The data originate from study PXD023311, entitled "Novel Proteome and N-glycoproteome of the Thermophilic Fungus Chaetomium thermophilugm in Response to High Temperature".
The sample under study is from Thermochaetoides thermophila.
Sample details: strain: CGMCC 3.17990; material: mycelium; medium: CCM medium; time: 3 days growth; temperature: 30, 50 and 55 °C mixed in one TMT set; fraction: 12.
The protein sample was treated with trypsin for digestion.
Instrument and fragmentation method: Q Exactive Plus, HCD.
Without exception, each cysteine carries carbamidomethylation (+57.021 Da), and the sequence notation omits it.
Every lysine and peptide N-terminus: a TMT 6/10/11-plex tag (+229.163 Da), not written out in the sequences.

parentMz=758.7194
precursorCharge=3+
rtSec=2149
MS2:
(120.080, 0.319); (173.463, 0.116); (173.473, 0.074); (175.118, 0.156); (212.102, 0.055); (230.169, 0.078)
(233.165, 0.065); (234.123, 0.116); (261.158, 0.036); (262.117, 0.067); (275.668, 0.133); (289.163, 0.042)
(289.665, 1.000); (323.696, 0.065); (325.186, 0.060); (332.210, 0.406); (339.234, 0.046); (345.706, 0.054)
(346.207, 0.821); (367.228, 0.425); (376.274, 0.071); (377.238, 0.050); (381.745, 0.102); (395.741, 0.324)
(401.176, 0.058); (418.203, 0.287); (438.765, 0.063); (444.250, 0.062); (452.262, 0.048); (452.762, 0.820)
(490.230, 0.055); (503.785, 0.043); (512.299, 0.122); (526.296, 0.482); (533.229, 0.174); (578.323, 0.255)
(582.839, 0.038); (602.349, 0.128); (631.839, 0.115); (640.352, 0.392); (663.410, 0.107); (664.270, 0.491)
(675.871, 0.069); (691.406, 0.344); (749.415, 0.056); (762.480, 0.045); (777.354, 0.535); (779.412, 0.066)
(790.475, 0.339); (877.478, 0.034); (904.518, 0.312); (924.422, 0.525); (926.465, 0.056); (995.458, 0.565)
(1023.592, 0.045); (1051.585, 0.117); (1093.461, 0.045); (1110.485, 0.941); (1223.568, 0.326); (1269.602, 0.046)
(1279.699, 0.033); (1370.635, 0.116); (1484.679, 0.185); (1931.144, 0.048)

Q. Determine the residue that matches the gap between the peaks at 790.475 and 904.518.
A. That is a gap of 114.043, so it matches asparagine (N) (residue mass 114.043).

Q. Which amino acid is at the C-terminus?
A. Arginine, i.e. R.

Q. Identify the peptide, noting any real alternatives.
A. HPNIVNFLDAFLMDNER [0.99]

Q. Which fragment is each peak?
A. 289.665 (b3^2); 1110.485 (y9); 346.207 (b4^2); 452.762 (b6^2); 995.458 (y8); 777.354 (y6); 924.422 (y7); 664.270 (y5); 526.296 (b7^2); 367.228 (b1); 640.352 (b9^2); 691.406 (b4); 790.475 (b5); 1223.568 (y10); 395.741 (b5^2); 120.080 (immonium F); 904.518 (b6); 418.203 (y3); 578.323 (b3); 1484.679 (y12); 533.229 (y4); 175.118 (y1); 1051.585 (b7); 1370.635 (y11); 234.123 (int NF-CO); 631.839 (b9-NH3^2); 663.410 (a4); 230.169 (tag ion); 675.871 (b10^2); 262.117 (int NF); 233.165 (int FL-CO); 444.250 (b6-NH3^2); 325.186 (int PNI); 401.176 (y3-NH3); 490.230 (int NFLD); 212.102 (int PN); 339.234 (a1); 1093.461 (y9-NH3); 762.480 (a5); 1023.592 (a7); 582.839 (b8^2); 261.158 (int FL); 1279.699 (b9)

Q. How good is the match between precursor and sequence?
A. A theoretical m/z of 758.7228 puts the error at -4.5 ppm.